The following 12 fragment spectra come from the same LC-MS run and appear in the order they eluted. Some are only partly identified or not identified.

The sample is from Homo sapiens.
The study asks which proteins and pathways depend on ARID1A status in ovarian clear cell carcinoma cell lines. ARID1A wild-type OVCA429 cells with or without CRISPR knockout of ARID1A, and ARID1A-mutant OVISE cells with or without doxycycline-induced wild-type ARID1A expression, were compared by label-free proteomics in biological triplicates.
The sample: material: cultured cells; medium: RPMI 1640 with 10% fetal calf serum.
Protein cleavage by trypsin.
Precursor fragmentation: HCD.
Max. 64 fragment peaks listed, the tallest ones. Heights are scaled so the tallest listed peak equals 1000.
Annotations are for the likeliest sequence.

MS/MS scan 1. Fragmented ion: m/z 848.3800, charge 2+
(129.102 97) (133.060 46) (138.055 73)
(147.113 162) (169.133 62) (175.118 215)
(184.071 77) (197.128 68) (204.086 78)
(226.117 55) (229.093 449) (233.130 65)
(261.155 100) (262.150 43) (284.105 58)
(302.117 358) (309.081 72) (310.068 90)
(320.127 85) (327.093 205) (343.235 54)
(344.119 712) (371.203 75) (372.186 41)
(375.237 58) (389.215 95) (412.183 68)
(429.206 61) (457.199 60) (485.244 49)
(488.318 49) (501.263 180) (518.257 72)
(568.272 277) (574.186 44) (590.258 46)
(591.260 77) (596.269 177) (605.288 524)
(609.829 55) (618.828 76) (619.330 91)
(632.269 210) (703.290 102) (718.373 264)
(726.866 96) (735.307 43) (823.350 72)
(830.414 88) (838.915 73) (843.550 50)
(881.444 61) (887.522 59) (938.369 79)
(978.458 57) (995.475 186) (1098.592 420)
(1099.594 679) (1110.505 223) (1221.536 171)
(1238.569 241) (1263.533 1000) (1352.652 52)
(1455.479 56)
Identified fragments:
- y1-H2O, 129.102
- y1, 147.113
- b2, 229.093
- y2, 261.155
- b3-NH3, 327.093
- b3, 344.119
- y3-H2O, 371.203
- y3-NH3, 372.186
- y3, 389.215
- a4, 429.206
- b4, 457.199
- y4, 518.257
- y5, 605.288
- y6, 718.373
- y7, 881.444
- y8-NH3, 978.458
- y8, 995.475
- y9, 1110.505
- y10-NH3, 1221.536
- y10, 1238.569
Proposed peptides:
1. NNDLQDNYLSEQNK isolated at M+1 - 0.90
Chemical formula: C69H107N21O29 | Matched intensity: 40% | Organism: Homo sapiens

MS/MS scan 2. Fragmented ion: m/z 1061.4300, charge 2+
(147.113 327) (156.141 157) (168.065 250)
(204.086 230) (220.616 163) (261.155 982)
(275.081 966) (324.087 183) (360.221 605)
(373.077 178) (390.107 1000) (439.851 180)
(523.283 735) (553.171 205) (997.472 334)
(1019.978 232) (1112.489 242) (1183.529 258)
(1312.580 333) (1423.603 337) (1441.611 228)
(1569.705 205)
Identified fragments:
- y1, 147.113
- y2, 261.155
- b2, 275.081
- y3, 360.221
- b3-NH3, 373.077
- b3, 390.107
- y4, 523.283
- b4, 553.171
- y8, 997.472
- y9, 1112.489
- y10, 1183.529
- y11, 1312.580
- y12-H2O, 1423.603
- y12, 1441.611
- y13, 1569.705
Proposed peptides:
1. NC[Carbamidomethyl]DYQQ[Deamidated]EADNSC[Carbamidomethyl]IYVNK - 0.70
2. NC[Carbamidomethyl]DYQ[Deamidated]QEADNSC[Carbamidomethyl]IYVNK - 0.20
3. NC[Carbamidomethyl]DYQQEADNSC[Carbamidomethyl]IYVNK isolated at M+1 - 0.05
Organism: Homo sapiens

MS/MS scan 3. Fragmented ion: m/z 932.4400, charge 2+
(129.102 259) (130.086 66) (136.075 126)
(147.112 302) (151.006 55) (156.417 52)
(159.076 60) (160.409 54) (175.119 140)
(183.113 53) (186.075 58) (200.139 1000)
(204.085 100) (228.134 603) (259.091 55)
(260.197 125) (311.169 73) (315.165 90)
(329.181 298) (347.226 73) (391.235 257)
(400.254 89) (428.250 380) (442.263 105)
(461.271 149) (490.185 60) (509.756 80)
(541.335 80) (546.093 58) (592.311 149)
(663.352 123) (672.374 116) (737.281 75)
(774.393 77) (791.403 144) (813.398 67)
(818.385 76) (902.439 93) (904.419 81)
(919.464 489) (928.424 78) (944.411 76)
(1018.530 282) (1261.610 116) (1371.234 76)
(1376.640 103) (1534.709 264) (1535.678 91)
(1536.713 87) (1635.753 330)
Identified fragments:
- y1-H2O, 129.102
- y1-NH3, 130.086
- y1, 147.112
- internal TG, 159.076
- a2, 200.139
- b2, 228.134
- y2, 260.197
- b3-H2O, 311.169
- internal NSL, 315.165
- b3, 329.181
- y3, 347.226
- y4, 461.271
- y5, 592.311
- y6, 663.352
- y7, 791.403
- y15(2+), 818.385
- y8-NH3, 902.439
- y8, 919.464
- y9, 1018.530
- y11, 1261.610
- y12, 1376.640
- y14, 1534.709
- y15, 1635.753
Proposed peptides:
1. NITGTDDQVQQAMNSLK isolated at M+1 - 0.90
Chemical formula: C75H127N23O30S | Matched intensity: 67% | Organism: Homo sapiens

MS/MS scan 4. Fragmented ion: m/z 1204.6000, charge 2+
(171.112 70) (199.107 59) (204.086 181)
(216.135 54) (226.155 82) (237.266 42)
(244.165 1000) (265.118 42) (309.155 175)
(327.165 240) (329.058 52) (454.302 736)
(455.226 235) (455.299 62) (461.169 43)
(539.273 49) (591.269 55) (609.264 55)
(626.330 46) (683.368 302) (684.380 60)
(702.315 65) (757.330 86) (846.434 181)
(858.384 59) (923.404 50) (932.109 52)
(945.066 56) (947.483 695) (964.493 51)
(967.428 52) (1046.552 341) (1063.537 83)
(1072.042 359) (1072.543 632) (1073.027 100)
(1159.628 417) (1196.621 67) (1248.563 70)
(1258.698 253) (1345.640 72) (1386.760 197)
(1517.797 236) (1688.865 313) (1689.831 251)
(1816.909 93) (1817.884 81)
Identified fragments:
- internal TP-CO, 171.112
- internal TP, 199.107
- y2-H2O, 226.155
- y2, 244.165
- b2, 265.118
- internal PTQ-H2O, 309.155
- internal PTQ, 327.165
- y4, 454.302
- internal PTQQ, 455.226
- b5, 591.269
- y7, 683.368
- b6-NH3, 702.315
- y8, 846.434
- y9, 947.483
- y18-NH3(2+), 964.493
- y10, 1046.552
- y20-NH3(2+), 1063.537
- y20(2+), 1072.042
- y20(2+) 13C, 1072.543
- y11, 1159.628
- b11, 1248.563
- y12, 1258.698
- y13, 1386.760
- y14, 1517.797
- y16, 1688.865
- y17, 1816.909
Proposed peptides:
1. YTPTQQGNMQVLVTYGGDPIPK isolated at M+1 - 0.90
Chemical formula: C107H167N27O34S | Matched intensity: 82% | Organism: Homo sapiens

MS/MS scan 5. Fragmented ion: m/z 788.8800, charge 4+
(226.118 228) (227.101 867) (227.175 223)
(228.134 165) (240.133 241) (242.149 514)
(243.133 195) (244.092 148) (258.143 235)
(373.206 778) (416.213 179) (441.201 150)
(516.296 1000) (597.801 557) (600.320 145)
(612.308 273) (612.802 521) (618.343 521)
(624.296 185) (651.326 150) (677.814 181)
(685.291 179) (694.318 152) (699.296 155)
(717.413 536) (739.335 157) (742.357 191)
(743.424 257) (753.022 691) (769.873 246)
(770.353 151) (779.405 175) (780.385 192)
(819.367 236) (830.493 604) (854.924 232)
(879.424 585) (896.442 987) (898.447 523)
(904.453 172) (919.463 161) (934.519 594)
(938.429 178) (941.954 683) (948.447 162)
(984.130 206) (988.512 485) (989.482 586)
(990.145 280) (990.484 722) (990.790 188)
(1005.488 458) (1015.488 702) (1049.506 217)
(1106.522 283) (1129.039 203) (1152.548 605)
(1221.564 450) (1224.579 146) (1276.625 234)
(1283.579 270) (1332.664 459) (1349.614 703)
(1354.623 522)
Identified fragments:
- internal GLA, 242.149
- y2-H2O, 258.143
- y3, 373.206
- b6-NH3, 651.326
- y11(2+), 677.814
- y6, 739.335
- y13(2+), 769.873
- y15(2+), 854.924
- b8-NH3, 879.424
- b8, 896.442
- y16(2+), 898.447
- y17(2+), 941.954
- y8, 989.482
- y8 13C, 990.484
- y18(2+), 1015.488
- y9, 1152.548
- y10, 1283.579
- y11, 1354.623
Proposed peptides:
1. ALEEKPNNPEFSSGLAIAMYHLDNHPEK isolated at M+1 - 0.70
2. ALEEKPN[Deamidated]NPEFSSGLAIAMYHLDNHPEK - 0.10
3. ALEEKPNN[Deamidated]PEFSSGLAIAMYHLDNHPEK - 0.10
Organism: Homo sapiens

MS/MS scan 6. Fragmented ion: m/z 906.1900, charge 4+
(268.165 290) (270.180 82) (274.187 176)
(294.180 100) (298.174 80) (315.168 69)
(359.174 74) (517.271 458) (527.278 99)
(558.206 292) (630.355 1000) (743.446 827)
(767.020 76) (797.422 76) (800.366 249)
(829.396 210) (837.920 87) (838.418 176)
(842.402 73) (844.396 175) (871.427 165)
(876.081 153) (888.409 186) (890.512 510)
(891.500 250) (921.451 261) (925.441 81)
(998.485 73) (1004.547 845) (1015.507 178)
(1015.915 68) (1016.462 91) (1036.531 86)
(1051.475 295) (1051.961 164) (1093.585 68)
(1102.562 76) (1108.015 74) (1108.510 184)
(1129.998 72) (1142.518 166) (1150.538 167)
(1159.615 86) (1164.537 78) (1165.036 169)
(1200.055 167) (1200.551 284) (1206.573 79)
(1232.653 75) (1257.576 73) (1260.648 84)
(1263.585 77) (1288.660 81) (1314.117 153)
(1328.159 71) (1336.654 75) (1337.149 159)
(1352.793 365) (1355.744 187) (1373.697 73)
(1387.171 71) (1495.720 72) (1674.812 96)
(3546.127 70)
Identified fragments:
- y2, 274.187
- internal IPS, 298.174
- y4, 517.271
- internal PSEED, 558.206
- y5, 630.355
- y6, 743.446
- y14-NH3(2+), 829.396
- y14(2+), 837.920
- y7, 890.512
- y8, 1004.547
- y10, 1232.653
- y23-NH3(2+), 1328.159
- y23(2+), 1336.654
- y23(2+) 13C, 1337.149
- y24(2+), 1387.171
- y14, 1674.812
Proposed peptides:
1. [Acetyl]-M[Oxidation]TIAGTTDTPTDVTHHPIPSEEDINFILNEVR - 0.90
Chemical formula: C156H245N41O56S | Matched intensity: 44% | Organism: Homo sapiens

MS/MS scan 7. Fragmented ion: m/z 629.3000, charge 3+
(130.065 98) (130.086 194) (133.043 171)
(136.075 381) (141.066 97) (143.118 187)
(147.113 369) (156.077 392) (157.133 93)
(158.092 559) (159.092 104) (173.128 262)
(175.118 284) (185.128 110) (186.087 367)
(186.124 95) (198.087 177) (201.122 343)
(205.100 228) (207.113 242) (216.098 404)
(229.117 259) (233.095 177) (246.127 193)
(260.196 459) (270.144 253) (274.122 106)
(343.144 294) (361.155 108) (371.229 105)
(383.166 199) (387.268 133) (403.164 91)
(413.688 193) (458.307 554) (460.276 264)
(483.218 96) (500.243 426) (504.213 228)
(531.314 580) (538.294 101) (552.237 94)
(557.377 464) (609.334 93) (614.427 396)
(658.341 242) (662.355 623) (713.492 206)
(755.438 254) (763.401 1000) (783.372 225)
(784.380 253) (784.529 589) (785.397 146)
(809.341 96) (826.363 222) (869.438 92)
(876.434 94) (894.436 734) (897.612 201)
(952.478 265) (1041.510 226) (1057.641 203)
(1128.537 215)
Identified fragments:
- y1-NH3, 130.086
- y1, 147.113
- a2, 158.092
- b2, 186.087
- y2, 260.196
- internal MAA, 274.122
- y3-H2O, 371.229
- b4-H2O, 383.166
- internal MAAE, 403.164
- y4, 460.276
- b5-NH3, 483.218
- b5, 500.243
- y5, 531.314
- y6, 662.355
- y7, 763.401
- b8-H2O, 826.363
- y8-H2O, 876.434
- y8, 894.436
- y9, 1041.510
- y10, 1128.537
Proposed peptides:
1. NATNVEQSFMTMAAEIK isolated at M+1 - 0.90
Chemical formula: C79H129N21O28S2 | Matched intensity: 41% | Organism: Homo sapiens
Probable second peptide in the scan: LSC[Carbamidomethyl]LAVGLALLK [z=2] - b2 201.122, b3 361.155, y6 614.427, y7 713.492, y8 784.529, y9 897.612, y10 1057.641

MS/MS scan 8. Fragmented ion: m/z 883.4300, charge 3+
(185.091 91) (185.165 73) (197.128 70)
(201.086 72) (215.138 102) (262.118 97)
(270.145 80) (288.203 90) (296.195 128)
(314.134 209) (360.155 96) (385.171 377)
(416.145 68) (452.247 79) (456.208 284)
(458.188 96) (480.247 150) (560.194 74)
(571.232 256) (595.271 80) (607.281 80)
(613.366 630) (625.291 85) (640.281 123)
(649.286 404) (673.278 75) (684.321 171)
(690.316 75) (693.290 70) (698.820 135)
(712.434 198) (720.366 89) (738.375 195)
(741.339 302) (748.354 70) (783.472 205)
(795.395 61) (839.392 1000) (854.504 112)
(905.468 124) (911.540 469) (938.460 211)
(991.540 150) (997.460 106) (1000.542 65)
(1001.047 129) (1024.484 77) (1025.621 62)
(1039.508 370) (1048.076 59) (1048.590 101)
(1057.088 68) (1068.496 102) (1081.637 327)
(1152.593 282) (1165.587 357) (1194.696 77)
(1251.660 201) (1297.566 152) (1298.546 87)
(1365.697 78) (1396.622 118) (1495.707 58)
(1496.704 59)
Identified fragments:
- internal PFD, 360.155
- y4, 480.247
- y5, 595.271
- b6-H2O, 607.281
- b6, 625.291
- b13-H2O(2+), 640.281
- b13(2+), 649.286
- internal PFDFGE, 693.290
- b14(2+), 698.820
- b7-H2O, 720.366
- b7, 738.375
- b15(2+), 748.354
- b8, 795.395
- y7, 839.392
- y8, 938.460
- b10, 997.460
- y9, 1039.508
- b11, 1068.496
- y10, 1152.593
- y11, 1251.660
- b13, 1297.566
- b14, 1396.622
- b15, 1495.707
- b15 13C, 1496.704
Proposed peptides:
1. ETAHSVLGSDANDVVITVPFDFGEK isolated at M+1 - 0.90
Chemical formula: C117H179N29O41 | Matched intensity: 41% | Organism: Homo sapiens

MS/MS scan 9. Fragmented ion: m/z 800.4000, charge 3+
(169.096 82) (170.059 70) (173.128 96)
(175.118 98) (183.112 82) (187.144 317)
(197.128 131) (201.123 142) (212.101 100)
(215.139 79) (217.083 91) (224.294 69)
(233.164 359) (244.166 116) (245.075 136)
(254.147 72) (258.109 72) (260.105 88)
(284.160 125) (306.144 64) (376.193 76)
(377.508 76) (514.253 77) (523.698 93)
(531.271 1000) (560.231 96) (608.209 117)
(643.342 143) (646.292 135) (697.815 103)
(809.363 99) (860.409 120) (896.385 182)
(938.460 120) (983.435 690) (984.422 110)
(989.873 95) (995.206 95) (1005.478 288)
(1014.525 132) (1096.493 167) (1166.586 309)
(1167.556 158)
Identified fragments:
- internal TV-CO, 173.128
- y1, 175.118
- internal TV-H2O, 183.112
- internal LT-CO, 187.144
- internal LT-H2O, 197.128
- internal TV, 201.123
- internal LT, 215.139
- a2, 233.164
- internal QM, 260.105
- b3, 376.193
- y4-NH3, 514.253
- y4, 531.271
- b5-NH3, 560.231
- y5, 646.292
- y6, 809.363
- y7, 896.385
- y8, 983.435
- b10-H2O, 1014.525
- y9, 1096.493
- y10, 1167.556
Proposed peptides:
1. FLDSNALGLTVTALSSYDPQMR - 0.90
Chemical formula: C105H167N27O35S | Matched intensity: 61% | Organism: Homo sapiens

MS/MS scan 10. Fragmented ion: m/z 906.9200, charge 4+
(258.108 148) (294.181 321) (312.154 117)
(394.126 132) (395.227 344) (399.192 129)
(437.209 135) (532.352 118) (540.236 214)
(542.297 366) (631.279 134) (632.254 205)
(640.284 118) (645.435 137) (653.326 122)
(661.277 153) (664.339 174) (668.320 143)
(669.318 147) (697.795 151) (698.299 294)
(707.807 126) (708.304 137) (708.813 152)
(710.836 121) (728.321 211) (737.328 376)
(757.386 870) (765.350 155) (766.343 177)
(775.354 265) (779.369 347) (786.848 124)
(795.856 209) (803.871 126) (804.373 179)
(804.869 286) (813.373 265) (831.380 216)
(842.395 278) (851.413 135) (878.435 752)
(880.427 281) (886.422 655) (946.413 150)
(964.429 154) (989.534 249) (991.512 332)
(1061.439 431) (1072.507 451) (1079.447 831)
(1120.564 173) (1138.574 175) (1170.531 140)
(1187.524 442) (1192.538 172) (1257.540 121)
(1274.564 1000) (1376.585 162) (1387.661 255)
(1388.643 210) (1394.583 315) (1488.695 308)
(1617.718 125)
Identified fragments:
- internal QE, 258.108
- y2, 294.181
- internal YDD, 394.126
- y3, 395.227
- b9(2+), 540.236
- y4, 542.297
- b11-H2O(2+), 631.279
- b11(2+), 640.284
- y5-NH3, 653.326
- b6-H2O, 668.320
- b6-NH3, 669.318
- b12(2+), 697.795
- b12(2+) 13C, 698.299
- y6, 757.386
- b14-H2O(2+), 795.856
- b14(2+), 804.869
- b7-H2O, 831.380
- y7, 886.422
- b8-H2O, 946.413
- b8, 964.429
- b9-H2O, 1061.439
- y8, 1072.507
- b9, 1079.447
- y9-NH3, 1170.531
- y9, 1187.524
- b10, 1192.538
- y10-NH3, 1257.540
- y10, 1274.564
- b12-H2O, 1376.585
- y11, 1387.661
- b12, 1394.583
- y12, 1488.695
- y13, 1617.718
Proposed peptides:
1. EALKDEYDDLSDLTAAQQETLSDWESQFTFK isolated at M+1 - 0.90
Chemical formula: C159H235N37O60 | Matched intensity: 60% | Organism: Homo sapiens

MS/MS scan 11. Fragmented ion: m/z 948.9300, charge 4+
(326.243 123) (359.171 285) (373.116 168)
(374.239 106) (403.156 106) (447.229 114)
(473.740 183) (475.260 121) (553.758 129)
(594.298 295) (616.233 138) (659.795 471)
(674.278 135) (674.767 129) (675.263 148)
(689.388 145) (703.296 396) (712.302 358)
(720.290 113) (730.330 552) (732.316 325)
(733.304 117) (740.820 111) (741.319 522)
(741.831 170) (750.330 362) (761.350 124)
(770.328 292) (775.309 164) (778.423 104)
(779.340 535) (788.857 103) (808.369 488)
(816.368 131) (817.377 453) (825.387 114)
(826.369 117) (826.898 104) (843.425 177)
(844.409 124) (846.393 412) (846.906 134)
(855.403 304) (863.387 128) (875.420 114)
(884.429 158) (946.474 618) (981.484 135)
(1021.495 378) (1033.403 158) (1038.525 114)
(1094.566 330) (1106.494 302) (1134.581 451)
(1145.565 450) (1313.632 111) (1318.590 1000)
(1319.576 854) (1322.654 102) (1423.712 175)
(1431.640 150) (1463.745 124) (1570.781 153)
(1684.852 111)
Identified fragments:
- internal PNF, 359.171
- b3-NH3, 373.116
- y8(2+), 473.740
- y4, 475.260
- y9(2+), 553.758
- y11(2+), 659.795
- y6, 689.388
- b6, 775.309
- y8, 946.474
- b8, 1033.403
- y9, 1106.494
- y11, 1318.590
Proposed peptides:
1. TQC[Carbamidomethyl]QAWEELEDQLPNFLEELPDC[Carbamidomethyl]PC[Carbamidomethyl]TLTQAR isolated at M+1 - 0.55

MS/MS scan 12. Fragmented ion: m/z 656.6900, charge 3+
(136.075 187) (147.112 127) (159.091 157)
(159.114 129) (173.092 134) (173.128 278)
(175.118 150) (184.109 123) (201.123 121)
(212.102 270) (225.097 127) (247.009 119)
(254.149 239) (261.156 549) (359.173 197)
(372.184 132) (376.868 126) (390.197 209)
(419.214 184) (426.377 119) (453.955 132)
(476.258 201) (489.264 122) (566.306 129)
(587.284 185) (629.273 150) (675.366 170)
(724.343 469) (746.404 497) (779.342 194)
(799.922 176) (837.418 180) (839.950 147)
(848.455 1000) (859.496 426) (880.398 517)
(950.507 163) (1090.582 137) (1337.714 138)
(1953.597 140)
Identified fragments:
- y1, 147.112
- internal SL-CO, 173.128
- internal PN-CO, 184.109
- internal SL, 201.123
- internal PN, 212.102
- b3-H2O, 254.149
- y2, 261.156
- internal PNF, 359.173
- y3-H2O, 372.184
- y3, 390.197
- y4, 489.264
- internal PNFLD, 587.284
- y6, 675.366
- internal PNFLDH, 724.343
- y7, 746.404
- y14(2+), 799.922
- y15-NH3(2+), 839.950
- y15(2+), 848.455
- y8, 859.496
Proposed peptides:
1. ASLPNFLDHIIASVVENK isolated at M+1 - 0.90
Chemical formula: C89H143N23O27 | Matched intensity: 61% | Organism: Homo sapiens